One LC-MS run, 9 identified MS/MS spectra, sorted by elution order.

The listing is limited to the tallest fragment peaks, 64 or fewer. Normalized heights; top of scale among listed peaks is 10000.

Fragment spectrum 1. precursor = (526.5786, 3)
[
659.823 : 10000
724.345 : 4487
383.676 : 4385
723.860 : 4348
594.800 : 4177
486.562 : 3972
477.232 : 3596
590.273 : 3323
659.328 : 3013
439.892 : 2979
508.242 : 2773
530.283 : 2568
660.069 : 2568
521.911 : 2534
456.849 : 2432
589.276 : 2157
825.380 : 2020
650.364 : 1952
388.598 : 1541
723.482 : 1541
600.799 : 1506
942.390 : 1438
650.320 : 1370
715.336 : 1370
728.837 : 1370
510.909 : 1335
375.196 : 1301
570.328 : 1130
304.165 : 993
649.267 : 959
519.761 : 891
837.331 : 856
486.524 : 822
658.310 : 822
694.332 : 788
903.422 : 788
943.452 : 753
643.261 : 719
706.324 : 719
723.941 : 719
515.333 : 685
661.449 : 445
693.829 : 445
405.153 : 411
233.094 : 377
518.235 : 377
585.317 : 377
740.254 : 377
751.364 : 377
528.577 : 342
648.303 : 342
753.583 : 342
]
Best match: MEEEAKERAEAER
How sure: probable, 90%
Next best: -
Modifications: none
Share of listed intensity explained: 17%
Backbone bonds with an ion: 5 of 12
From protein: Caldesmon 1 (CALD1, A0AC11AMB6)
Measured neutral mass: 1576.714 Da
Ion assignments: 233.094 = a2; 304.165 = y2; 375.196 = y3; 530.283 = y9^2; 594.800 = y10^2; 650.320 = y11-H2O^2; 659.328 = y11^2; 715.336 = y12-NH3^2

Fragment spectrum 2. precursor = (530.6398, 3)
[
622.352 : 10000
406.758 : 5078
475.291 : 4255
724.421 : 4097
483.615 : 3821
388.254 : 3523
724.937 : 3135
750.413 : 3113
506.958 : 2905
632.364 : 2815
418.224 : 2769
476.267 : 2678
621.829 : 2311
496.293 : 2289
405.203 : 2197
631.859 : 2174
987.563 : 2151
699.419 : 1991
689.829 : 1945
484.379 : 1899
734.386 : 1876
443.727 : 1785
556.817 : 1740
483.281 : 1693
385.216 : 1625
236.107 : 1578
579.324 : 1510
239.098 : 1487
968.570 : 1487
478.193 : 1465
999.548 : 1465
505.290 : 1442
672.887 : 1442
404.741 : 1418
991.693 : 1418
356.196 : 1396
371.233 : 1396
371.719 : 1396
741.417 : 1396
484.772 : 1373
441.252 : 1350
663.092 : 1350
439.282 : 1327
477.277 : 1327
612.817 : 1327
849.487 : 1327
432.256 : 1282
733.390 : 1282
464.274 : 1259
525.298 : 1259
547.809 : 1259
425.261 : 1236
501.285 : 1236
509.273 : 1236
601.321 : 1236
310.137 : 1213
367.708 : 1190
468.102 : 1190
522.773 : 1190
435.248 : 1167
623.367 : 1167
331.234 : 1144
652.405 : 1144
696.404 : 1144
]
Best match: AAGKGKLDVQFSGLAK
How sure: confident, 99%
Next best: -
Modifications: none
Share of listed intensity explained: 43%
Backbone bonds with an ion: 11 of 15
Measured neutral mass: 1588.898 Da
Ion assignments: 331.234 = y3; 371.233 = y4-NH3; 385.216 = b5; 388.254 = y4; 464.274 = y13^3; 475.291 = y5; 476.267 = b10-NH3^2; 483.281 = y14^3; 484.772 = b10^2; 496.293 = b6-NH3; 506.958 = y15^3; 621.829 = b13-NH3^2; 622.352 = y6; 631.859 = y12^2; 632.364 = y12^2+i; 724.421 = y14^2; 733.390 = y7-NH3; 741.417 = b8; 750.413 = y7; 849.487 = y8; 968.570 = b10

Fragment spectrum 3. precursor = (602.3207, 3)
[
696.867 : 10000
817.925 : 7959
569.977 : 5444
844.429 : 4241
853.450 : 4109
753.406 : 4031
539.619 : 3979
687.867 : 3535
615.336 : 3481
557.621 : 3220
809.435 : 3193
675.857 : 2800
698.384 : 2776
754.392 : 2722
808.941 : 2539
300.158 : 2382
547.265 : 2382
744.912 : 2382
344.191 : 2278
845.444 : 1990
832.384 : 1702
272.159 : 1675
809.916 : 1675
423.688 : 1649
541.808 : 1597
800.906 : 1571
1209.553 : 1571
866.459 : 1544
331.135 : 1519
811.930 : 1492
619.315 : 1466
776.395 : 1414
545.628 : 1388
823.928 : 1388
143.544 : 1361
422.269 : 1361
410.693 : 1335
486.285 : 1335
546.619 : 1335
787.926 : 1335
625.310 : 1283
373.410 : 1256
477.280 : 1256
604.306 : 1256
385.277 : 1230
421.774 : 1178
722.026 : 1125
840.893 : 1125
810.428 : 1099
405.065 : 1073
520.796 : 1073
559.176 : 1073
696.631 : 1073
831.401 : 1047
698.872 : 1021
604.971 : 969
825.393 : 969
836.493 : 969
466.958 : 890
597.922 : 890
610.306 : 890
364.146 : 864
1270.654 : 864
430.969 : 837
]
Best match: VAEIYEEELRELRR
How sure: confident, 99%
Next best: -
Modifications: none
Share of listed intensity explained: 36%
Backbone bonds with an ion: 7 of 13
From protein: Desmin (DES, A0AC11BPC1)
Measured neutral mass: 1803.940 Da
Ion assignments: 272.159 = a3; 300.158 = b3; 421.774 = y6^2; 477.280 = y7-H2O^2; 486.285 = y7^2; 541.808 = y8-H2O^2; 615.336 = y9^2; 687.867 = y10-H2O^2; 696.867 = y10^2; 753.406 = y11^2; 817.925 = y12^2; 844.429 = y13-H2O^2; 853.450 = y13^2

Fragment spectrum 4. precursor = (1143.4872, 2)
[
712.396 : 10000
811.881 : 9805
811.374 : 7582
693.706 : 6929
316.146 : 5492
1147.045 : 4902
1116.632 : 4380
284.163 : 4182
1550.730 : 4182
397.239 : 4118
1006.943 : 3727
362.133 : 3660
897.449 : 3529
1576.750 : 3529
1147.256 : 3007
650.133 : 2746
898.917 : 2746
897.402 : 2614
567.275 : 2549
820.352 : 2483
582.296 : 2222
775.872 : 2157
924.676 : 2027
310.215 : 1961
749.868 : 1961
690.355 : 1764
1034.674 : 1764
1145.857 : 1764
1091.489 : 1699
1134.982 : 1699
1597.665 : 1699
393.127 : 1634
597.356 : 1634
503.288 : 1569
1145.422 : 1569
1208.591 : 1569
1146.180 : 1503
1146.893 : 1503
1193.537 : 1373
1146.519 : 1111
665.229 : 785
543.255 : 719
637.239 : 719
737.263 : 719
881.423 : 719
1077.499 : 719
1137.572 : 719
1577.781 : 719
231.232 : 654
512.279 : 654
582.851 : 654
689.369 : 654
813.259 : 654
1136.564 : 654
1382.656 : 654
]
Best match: [Gln->pyro-Glu]-QYSMGDAPDYDRSQWLNEK
How sure: probable, 90%
Next best: -
Modifications: cyclisation to pyroglutamate on the N-terminus
Share of listed intensity explained: 25%
Backbone bonds with an ion: 6 of 18
Measured neutral mass: 2284.960 Da
Ion assignments: 362.133 = b3; 503.288 = y4; 665.229 = b6; 689.369 = y5; 775.872 = y12^2; 811.374 = y13^2; 811.881 = y13^2+i; 897.402 = y15^2; 1134.982 = precursor-NH3^2; 1550.730 = y12

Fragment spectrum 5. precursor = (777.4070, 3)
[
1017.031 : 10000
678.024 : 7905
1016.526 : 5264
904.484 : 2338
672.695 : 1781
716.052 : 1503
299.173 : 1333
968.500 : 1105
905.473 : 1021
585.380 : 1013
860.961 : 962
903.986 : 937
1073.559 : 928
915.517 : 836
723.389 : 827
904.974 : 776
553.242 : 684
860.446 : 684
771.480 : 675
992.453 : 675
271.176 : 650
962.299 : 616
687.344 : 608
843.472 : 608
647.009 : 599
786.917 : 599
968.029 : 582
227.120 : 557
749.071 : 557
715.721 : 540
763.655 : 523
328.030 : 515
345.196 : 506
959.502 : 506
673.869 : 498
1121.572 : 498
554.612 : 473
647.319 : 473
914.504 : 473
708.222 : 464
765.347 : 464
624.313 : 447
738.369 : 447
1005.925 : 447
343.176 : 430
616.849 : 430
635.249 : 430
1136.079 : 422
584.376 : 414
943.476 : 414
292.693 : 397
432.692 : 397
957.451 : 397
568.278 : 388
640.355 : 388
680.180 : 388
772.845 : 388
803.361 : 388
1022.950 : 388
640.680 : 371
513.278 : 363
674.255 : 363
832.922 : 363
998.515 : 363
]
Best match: ANLPQSFQVDTSKAGMAPLQVK
How sure: probable, 90%
Next best: -
Modifications: none
Share of listed intensity explained: 52%
Backbone bonds with an ion: 7 of 21
Measured neutral mass: 2329.199 Da
Ion assignments: 271.176 = a3; 292.693 = y5^2; 299.173 = b3; 584.376 = y5; 678.024 = y19^3; 687.344 = internal PQSFQV; 786.917 = y15^2; 843.472 = y8; 860.446 = y16^2; 903.986 = y17^2; 914.504 = y9; 959.502 = y18-NH3^2; 968.500 = b9-NH3; 1016.526 = y19^2; 1017.031 = y19^2+i; 1121.572 = y21-NH3^2

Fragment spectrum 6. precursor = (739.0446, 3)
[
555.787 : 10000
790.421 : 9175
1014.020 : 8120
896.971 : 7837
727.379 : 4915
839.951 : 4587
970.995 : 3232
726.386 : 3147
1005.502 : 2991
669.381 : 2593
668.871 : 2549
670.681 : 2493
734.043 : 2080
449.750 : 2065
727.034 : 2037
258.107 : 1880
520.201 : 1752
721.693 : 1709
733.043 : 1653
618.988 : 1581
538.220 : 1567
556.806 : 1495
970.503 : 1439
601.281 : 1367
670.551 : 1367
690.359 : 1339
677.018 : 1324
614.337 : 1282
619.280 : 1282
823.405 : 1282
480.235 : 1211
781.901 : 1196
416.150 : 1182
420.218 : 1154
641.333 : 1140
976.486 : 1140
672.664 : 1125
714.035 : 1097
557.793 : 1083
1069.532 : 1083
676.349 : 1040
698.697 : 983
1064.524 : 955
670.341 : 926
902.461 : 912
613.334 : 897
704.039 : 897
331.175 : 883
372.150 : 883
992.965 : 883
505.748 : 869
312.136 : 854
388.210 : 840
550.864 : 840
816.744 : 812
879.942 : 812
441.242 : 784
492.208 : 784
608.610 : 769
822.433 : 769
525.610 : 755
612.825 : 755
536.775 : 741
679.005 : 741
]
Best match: STSFNVQDLLPDREYKFR
How sure: confident, 99%
Next best: -
Modifications: none
Share of listed intensity explained: 50%
Backbone bonds with an ion: 9 of 17
Measured neutral mass: 2214.112 Da
Ion assignments: 258.107 = b3-H2O; 449.750 = y6^2; 520.201 = b5-NH3; 555.787 = y8^2; 619.280 = b6-NH3; 668.871 = y10^2; 676.349 = y16^3; 726.386 = y11^2; 733.043 = precursor-H2O^3; 781.901 = y12-NH3^2; 790.421 = y12^2; 839.951 = y13^2; 896.971 = y14^2; 970.503 = y15^2; 1005.502 = y16-NH3^2; 1014.020 = y16^2

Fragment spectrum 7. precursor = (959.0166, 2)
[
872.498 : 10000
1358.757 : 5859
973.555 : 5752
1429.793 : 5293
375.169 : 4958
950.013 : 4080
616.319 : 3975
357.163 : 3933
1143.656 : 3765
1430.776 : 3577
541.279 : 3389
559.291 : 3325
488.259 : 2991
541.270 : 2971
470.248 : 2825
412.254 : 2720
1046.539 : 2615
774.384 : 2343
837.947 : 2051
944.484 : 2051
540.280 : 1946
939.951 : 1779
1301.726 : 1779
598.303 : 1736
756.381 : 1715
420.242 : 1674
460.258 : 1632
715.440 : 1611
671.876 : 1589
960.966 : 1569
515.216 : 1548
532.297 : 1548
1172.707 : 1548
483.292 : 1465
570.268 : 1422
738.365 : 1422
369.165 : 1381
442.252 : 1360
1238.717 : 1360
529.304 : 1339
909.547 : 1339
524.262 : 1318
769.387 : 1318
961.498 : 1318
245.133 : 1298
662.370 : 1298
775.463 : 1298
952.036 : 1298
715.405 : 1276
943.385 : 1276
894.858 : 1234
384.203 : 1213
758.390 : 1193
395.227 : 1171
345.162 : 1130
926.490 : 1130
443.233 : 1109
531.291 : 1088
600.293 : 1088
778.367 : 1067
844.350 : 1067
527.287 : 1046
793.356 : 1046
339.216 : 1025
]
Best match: SVGMIAGGTGITPM[Oxidation]LQVIR
How sure: probable, 90%
Next best: -
Modifications: oxidation on M14
Share of listed intensity explained: 55%
Backbone bonds with an ion: 8 of 18
Measured neutral mass: 1916.019 Da
Ion assignments: 245.133 = internal MI; 357.163 = b4-H2O; 375.169 = b4; 460.258 = a5; 470.248 = b5-H2O; 488.259 = b5; 541.279 = b6-H2O; 559.291 = b6; 598.303 = b7-H2O; 616.319 = b7; 715.405 = y14^2; 756.381 = b9-H2O; 774.384 = b9; 775.463 = y6; 872.498 = y7; 926.490 = b11-H2O; 944.484 = b11; 950.013 = precursor-H2O^2; 973.555 = y8; 1143.656 = y10; 1301.726 = y12; 1358.757 = y13; 1429.793 = y14

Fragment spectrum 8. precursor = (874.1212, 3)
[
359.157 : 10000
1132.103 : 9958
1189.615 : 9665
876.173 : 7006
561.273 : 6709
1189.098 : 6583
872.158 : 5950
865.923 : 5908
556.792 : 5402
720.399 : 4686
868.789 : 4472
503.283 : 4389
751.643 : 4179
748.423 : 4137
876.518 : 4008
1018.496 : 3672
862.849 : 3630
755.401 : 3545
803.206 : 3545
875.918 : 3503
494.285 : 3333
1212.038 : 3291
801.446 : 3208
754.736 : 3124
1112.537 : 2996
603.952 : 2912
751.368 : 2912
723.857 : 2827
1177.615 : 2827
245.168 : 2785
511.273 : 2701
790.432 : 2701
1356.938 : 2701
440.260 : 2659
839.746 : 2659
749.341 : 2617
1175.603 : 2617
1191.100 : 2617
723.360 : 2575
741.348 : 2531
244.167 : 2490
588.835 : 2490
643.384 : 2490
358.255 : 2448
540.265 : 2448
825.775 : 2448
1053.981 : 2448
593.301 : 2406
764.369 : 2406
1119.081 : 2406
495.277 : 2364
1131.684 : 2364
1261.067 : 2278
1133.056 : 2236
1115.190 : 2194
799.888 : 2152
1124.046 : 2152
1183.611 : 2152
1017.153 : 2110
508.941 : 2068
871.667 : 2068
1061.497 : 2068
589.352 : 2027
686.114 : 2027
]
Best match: KDDPLTNLNTAFDVAEKYLDIPK
How sure: probable, 90%
Next best: -
Modifications: none
Share of listed intensity explained: 29%
Backbone bonds with an ion: 9 of 22
Measured neutral mass: 2619.342 Da
Ion assignments: 244.167 = y2; 359.157 = b3; 494.285 = y8-H2O^2; 503.283 = y8^2; 556.792 = b10^2; 723.360 = b13^2; 723.857 = b13^2+i; 748.423 = y6; 754.736 = y20^3; 764.369 = b14-NH3^2; 799.888 = b15-NH3^2; 876.518 = y7; 1018.496 = b18^2; 1112.537 = b10; 1124.046 = b20-NH3^2; 1183.611 = b11; 1189.098 = b21^2

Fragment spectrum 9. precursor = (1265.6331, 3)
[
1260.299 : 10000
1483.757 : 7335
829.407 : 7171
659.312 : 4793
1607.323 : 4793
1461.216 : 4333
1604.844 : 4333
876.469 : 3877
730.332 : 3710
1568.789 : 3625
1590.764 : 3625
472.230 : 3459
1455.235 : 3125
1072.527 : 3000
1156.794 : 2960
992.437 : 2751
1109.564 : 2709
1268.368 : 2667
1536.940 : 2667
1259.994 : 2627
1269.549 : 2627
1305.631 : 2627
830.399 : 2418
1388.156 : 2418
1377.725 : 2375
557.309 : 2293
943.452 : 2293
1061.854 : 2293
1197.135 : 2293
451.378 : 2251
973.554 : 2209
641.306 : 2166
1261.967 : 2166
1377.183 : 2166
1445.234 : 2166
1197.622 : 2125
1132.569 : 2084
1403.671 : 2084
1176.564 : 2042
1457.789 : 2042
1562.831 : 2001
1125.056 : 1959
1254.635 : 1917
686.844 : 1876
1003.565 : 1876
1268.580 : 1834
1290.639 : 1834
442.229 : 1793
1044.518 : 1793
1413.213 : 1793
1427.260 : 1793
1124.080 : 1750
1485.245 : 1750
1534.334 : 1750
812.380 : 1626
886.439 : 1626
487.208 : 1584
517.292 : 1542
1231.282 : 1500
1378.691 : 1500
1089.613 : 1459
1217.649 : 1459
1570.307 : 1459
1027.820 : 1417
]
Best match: GTGGVDTAAVGGVFDVSNADRLGFSEVELVQMVVDGVK
How sure: probable, 90%
Next best: -
Modifications: none
Share of listed intensity explained: 25%
Backbone bonds with an ion: 10 of 37
Measured neutral mass: 3793.877 Da
Ion assignments: 487.208 = b6; 517.292 = y5; 659.312 = b8; 730.332 = b9; 829.407 = b10; 886.439 = b11; 943.452 = b12; 1132.569 = b24^2; 1377.183 = y25^2; 1403.671 = b16; 1455.235 = y27^2; 1483.757 = y28^2; 1568.789 = y30^2

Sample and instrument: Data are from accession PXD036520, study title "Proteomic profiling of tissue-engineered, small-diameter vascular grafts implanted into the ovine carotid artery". The sample material stems from Ovis aries. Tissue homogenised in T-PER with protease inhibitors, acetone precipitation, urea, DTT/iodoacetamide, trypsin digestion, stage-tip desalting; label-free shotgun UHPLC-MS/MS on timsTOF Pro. Enzyme: trypsin. Spectrometer: timsTOF Pro.